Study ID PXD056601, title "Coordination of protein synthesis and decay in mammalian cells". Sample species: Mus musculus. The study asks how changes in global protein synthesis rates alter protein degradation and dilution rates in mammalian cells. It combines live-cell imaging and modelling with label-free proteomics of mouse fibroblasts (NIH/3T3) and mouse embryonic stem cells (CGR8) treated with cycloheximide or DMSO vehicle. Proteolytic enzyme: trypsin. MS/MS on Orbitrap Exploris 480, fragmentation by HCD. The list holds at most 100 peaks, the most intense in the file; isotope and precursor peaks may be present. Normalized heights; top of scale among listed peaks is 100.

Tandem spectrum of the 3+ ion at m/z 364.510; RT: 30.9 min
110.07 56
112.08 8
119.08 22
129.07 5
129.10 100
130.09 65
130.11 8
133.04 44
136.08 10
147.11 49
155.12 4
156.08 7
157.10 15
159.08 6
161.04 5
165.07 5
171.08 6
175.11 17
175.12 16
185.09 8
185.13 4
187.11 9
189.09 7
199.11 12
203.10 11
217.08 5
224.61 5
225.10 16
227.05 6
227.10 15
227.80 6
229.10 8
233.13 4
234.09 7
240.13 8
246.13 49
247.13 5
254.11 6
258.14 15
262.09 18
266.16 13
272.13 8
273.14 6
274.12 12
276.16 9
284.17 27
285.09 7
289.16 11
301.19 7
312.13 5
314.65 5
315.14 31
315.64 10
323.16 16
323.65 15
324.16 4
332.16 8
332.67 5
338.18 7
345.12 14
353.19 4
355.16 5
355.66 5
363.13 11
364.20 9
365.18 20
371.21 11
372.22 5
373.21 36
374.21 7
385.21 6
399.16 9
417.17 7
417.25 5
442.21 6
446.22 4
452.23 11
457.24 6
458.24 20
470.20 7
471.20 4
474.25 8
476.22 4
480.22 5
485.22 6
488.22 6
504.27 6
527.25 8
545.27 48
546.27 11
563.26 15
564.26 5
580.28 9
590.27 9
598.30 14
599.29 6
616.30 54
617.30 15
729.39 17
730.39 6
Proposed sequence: TTC[Carbamidomethyl]LASSSHK
Certainty: secure, 99%
Molecular formula: C43H74N14O17S | Matched intensity: 47% | Bonds covered: 7 of 9 | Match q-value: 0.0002 | Protein's organism: Mus musculus | Precursor neutral mass: 1090.508 Da | Order taken from the database: none
Labelled peaks:
129.10,y1-H2O
130.09,y1-NH3
110.07,Imm-H
616.30,y6
147.11,y1
545.27,y5
133.04,Imm-C(cam)
284.17,y2
458.24,y4
729.39,y7
175.11,a2
617.30,y6 M+1
598.30,y6-H2O
266.16,y2-H2O
203.10,b2
546.27,y5 M+1
399.16,int. SSSH
185.09,b2-H2O
130.11,y1-H2O M+1
527.25,y5-H2O
273.14,y5++
599.29,y6-H2O M+1
730.39,y7 M+1
312.13,int. SSH
476.22,b4
353.19,y3-H2O